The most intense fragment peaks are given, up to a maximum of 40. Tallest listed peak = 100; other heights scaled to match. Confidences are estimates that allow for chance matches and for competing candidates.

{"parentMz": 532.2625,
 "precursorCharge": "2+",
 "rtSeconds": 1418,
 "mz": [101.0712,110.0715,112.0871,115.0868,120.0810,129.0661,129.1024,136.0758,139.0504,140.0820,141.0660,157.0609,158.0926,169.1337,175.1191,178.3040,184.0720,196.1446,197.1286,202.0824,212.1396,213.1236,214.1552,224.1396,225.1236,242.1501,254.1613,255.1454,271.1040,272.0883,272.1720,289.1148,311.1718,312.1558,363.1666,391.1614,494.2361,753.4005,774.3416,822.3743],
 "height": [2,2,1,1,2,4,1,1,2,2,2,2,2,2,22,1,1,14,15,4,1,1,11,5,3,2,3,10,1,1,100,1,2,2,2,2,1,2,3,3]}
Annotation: 101.07 (a1+) | 112.09 (immonium R-NH3) | 120.08 (immonium F) | 158.09 (y1-NH3+) | 175.12 (y1+) | 184.07 (internal-SN-H2O) | 202.08 (internal-SN) | 214.16 (a2+) | 224.14 (b2-H2O+) | 225.12 (b2-NH3+) | 242.15 (b2+) | 254.16 (y2-H2O+) | 255.15 (y2-NH3+) | 271.10 (internal-SNS-H2O) | 272.17 (y2+) | 289.11 (internal-SNS) | 311.17 (b3-H2O+) | 312.16 (b3-NH3+) | 774.34 (b7-H2O+) | 822.37 (y7+)
Sequence: QLSNSFDPR
Reliability: 90%
Other candidates: n/a
Calculated mass: 1062.5094 Da | Mass error: +1.0 ppm | Share of listed intensity explained: 75% | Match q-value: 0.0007

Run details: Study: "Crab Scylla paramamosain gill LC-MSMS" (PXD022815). The sample was prepared from Scylla paramamosain. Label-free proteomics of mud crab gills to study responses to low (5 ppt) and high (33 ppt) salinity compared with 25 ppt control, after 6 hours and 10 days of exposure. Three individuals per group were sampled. The digest was prepared with trypsin. Acquisition details: instrument Orbitrap Fusion Lumos, fragmentation HCD.